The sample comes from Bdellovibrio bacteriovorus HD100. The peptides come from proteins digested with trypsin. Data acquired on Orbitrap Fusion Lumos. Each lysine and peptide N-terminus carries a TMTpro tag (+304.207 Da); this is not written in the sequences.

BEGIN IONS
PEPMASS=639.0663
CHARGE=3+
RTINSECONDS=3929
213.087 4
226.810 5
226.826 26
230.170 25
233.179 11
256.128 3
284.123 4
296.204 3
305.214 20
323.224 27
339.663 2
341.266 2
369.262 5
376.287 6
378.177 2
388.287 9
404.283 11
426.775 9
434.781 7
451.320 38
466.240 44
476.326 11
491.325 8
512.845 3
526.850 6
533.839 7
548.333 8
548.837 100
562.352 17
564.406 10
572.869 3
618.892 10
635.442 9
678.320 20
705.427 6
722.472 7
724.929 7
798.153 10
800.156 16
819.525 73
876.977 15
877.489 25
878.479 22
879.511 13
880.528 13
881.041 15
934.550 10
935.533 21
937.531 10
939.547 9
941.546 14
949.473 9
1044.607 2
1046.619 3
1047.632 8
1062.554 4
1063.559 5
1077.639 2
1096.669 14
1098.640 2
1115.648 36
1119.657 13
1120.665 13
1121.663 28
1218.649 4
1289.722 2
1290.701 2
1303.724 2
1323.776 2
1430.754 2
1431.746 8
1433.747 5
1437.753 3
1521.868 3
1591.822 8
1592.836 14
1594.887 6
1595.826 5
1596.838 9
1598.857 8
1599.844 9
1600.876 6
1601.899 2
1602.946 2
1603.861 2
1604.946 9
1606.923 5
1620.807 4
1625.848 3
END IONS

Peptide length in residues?
9 residues long.

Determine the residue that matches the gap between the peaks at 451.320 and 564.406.
Taking the difference yields 113.086, in agreement with leucine or isoleucine (L/I), residue mass 113.084.

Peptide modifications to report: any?
No, none.

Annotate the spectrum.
[(451.320, "y1"), (564.406, "y2"), (635.442, "y3"), (722.472, "y4"), (819.525, "y5"), (934.550, "y6"), (1047.632, "y7"), (434.781, "b2^2"), (491.325, "b3^2"), (1096.669, "b4"), (548.837, "b4^2"), (256.128, "PSA internal"), (305.214, "intact tag")]

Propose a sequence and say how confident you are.
MKIDPSAIK
Conf.: 99%

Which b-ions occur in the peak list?
b2, b3 and b4.

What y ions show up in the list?
y1, y2, y3, y4, y5, y6 and y7.